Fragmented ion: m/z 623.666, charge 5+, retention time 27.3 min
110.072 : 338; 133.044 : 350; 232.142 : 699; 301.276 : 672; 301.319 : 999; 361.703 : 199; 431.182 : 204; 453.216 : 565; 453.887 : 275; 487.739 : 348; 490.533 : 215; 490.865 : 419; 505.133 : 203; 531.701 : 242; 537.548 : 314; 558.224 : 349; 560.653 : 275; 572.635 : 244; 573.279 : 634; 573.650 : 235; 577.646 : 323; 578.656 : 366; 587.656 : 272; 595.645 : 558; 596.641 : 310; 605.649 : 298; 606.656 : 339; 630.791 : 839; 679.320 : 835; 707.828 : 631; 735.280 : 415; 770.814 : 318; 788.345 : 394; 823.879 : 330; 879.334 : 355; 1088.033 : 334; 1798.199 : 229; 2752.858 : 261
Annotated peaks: y11++ = 630.791; y12++ = 679.320; y2 = 232.142; y10++ = 573.279; y13++ = 707.828; y12+++ = 453.216; b12++ = 735.280; b15++ = 879.334; a1 = 133.044; H immonium = 110.072; b13++ = 770.814; b12+++ = 490.533
Top candidate: C[Carbamidomethyl]EHSQ[Ammonia-loss]ALHC[Carbamidomethyl]HPEAC[Carbamidomethyl]GPDATC[Carbamidomethyl]VNRPDGR (prob. 35%); alternatively none of these (prob. 65%)
Observed mass: 3113.294 Da

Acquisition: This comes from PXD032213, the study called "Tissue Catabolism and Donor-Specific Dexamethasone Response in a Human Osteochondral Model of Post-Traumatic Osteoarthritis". The biological material was derived from Homo sapiens. Sample details: material: articular cartilage; clinical group: normal (Collins grade 0-1); treatment: no treatment; time: 21 days culture; medium: low-glucose phenol red-free DMEM. The sample was digested using trypsin. Measured on Q Exactive HF-X (HCD).